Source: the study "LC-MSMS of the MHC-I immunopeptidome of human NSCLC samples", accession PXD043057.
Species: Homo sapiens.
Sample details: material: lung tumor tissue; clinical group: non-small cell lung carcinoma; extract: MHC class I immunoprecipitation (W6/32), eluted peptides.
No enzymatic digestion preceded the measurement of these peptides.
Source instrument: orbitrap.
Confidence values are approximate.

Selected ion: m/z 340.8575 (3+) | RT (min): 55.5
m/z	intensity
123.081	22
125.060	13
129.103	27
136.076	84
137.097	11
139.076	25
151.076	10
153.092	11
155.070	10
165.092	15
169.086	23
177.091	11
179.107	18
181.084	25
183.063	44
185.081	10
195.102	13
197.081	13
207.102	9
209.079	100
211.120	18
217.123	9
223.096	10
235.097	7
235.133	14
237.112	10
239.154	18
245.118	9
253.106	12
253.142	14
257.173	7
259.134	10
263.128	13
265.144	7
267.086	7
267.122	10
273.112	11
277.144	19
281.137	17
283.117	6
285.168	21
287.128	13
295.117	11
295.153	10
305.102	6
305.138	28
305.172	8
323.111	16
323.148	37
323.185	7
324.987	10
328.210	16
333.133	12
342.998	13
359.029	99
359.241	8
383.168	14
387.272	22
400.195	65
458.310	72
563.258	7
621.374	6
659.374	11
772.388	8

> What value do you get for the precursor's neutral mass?
1019.551 Da; that is (m/z − 1.00728) times 3.

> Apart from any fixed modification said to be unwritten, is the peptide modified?
The answer is no.

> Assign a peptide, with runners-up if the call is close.
RQDYARLV
Confidence: 0.99

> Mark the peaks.
136.076: imm. Y | 458.310: y(4) | 400.195: b(3) | 387.272: y(3) | 285.168: b(2) | 383.168: b(3)-NH3 | 772.388: b(6)-H2O | 257.173: a(2) | 563.258: b(4) | 621.374: y(5)